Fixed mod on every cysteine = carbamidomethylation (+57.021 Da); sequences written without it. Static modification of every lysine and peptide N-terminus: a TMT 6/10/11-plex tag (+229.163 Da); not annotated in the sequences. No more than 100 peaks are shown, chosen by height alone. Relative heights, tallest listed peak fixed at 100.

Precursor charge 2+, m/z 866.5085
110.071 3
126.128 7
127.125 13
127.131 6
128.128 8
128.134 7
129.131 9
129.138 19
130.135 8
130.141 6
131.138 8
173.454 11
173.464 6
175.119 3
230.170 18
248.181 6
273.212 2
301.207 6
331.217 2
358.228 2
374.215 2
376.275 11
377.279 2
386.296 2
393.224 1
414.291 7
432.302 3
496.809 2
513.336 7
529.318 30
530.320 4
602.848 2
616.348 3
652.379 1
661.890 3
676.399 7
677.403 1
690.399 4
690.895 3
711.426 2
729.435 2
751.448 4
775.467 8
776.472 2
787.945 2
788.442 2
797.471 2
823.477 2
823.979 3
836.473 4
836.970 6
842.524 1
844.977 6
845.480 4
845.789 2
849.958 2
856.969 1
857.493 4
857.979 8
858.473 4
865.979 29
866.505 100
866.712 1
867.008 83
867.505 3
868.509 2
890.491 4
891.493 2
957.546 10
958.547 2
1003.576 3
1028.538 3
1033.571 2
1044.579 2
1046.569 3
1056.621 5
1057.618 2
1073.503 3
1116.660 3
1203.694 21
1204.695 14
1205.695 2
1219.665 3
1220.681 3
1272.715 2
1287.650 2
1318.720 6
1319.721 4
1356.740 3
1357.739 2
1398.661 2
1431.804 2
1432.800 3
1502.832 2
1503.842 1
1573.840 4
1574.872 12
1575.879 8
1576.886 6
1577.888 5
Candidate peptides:
#1 ALN[Deamidated]SIIDVYHK	99%
Mods: deamidation on N3
Molecular formula: C74[13C]8H132N16[15N]2O22
Calculated monoisotopic mass: 1730.9973 Da
Error: +3.0 ppm
Backbone bonds with an ion: 10 of 10
Peak annotations:
110.07 immonium H
126.13 reporter ion
127.13 reporter ion
127.13 reporter ion
128.13 reporter ion
128.13 reporter ion
129.13 reporter ion
129.14 reporter ion
130.14 reporter ion
130.14 reporter ion
131.14 reporter ion
230.17 whole tag
273.21 a1
301.21 b1
376.28 y1
377.28 y1 isotope
386.30 a2
414.29 b2
513.34 y2
529.32 b3
530.32 b3 isotope
616.35 b4
676.40 y3
677.40 y3 isotope
711.43 b5-H2O
729.44 b5
775.47 y4
776.47 y4 isotope
842.52 b6
857.49 precursor-H2O++
866.51 precursor++
867.01 precursor++ isotope
867.51 precursor++ 2nd isotope
890.49 y5
891.49 y5 isotope
957.55 b7
958.55 b7 isotope
1003.58 y6
1056.62 b8
1057.62 b8 isotope
1116.66 y7
1203.69 y8
1204.70 y8 isotope
1205.70 y8 2nd isotope
1318.72 y9
1319.72 y9 isotope
1356.74 b10
1357.74 b10 isotope
1431.80 y10
1432.80 y10 isotope

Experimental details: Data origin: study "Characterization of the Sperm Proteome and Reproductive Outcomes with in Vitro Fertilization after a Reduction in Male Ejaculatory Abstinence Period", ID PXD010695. Sample species: Homo sapiens. Experimental condition: material: sperm from semen; clinical group: normal. The peptides come from proteins digested with trypsin. Data were collected with HCD fragmentation on Orbitrap Fusion.